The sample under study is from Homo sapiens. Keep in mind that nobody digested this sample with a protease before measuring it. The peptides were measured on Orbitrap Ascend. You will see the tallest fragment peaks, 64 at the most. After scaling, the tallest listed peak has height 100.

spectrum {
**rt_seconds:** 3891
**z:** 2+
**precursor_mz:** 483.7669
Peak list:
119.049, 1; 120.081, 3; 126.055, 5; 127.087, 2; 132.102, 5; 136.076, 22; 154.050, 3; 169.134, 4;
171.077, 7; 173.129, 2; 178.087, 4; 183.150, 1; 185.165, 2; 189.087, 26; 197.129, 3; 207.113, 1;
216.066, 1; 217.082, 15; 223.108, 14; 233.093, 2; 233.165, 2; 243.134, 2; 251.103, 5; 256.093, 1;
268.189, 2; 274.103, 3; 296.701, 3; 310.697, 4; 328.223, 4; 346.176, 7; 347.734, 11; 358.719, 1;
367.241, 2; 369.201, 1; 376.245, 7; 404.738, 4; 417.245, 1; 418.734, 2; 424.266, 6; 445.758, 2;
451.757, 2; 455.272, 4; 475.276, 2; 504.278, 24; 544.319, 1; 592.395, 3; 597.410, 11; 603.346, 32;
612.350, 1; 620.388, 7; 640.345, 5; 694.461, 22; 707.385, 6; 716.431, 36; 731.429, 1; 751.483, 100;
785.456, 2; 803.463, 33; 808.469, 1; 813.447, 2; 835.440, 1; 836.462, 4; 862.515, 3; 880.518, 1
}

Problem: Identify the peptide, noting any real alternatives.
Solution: YSLVSREL
Estimated confidence: almost certain
Runners-up: none found

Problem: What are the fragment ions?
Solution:
| m/z | ion |
|---|---|
| 132.102 | y1 |
| 136.076 | immonium Y |
| 223.108 | a2 |
| 233.093 | b2-18 |
| 243.134 | y2-18 |
| 251.103 | b2 |
| 346.176 | b3-18 |
| 358.719 | y6^2 |
| 417.245 | y3 |
| 504.278 | y4 |
| 603.346 | y5 |
| 716.431 | y6 |
| 785.456 | y7-18 |
| 803.463 | y7 |
Likely co-fragmented peptide: SEGPLRPVL/2 at m/z 484.28, with b2 217.082, b3 274.103, y3 328.223, y5 597.410, b6 640.345, y6 694.461, y7 751.483, b8 836.462